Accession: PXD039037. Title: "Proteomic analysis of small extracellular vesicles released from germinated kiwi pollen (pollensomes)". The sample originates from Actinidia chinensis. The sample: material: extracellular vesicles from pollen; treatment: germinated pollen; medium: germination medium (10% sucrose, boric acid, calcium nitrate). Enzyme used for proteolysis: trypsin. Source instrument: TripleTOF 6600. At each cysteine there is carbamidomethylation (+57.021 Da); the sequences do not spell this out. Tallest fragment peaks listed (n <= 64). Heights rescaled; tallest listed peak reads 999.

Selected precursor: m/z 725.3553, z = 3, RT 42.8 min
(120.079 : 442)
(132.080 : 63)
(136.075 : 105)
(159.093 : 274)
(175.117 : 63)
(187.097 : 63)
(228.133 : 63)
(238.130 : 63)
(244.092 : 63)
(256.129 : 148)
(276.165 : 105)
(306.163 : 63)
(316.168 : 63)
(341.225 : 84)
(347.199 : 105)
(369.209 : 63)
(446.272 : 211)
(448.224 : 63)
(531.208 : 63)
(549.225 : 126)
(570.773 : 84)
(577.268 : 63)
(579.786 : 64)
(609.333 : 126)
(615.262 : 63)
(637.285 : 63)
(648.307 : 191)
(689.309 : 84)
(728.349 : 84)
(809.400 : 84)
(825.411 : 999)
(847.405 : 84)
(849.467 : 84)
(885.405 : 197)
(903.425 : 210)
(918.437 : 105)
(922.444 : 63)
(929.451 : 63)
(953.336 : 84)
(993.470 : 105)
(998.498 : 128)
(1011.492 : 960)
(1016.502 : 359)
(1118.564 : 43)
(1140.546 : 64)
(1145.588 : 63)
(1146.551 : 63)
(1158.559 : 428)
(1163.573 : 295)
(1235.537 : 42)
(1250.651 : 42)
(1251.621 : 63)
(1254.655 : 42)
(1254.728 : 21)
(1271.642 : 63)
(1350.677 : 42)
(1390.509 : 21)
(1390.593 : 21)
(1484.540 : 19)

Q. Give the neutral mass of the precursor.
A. Mass (neutral) 2173.044 Da, computed as (m/z − 1.00728) × 3.

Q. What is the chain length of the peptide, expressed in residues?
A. 19 amino acid residues.

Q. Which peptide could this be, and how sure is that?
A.
1. VSFNEAPSAIFWTDYVATR, probability 99%

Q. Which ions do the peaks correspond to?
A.
mz,ion
120.079,F immonium
136.075,Y immonium
159.093,W immonium
175.117,y1
244.092,int. NE
256.129,int. APS
276.165,y2
316.168,b3-H2O
347.199,y3
446.272,y4
448.224,b4
570.773,y9-H2O++
577.268,b5
579.786,y9++
609.333,y5
648.307,b6
825.411,y7
885.405,b9-H2O
903.425,b9
993.470,y8-H2O
998.498,b10-H2O
1011.492,y8
1016.502,b10
1140.546,y9-H2O
1146.551,b11-NH3
1158.559,y9
1163.573,b11
1271.642,y10

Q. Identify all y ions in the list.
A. y1, y2, y3, y4, y5, y7, y8, y9 and y10.

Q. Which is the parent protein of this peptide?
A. mitogen-activated protein kinase (CEY00_Acc26581, A0A2R6PU03), residues 264 to 282.

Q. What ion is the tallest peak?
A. The identity of the m/z 825.411 peak is y7: the last 7 residues (TDYVATR), charge 1+.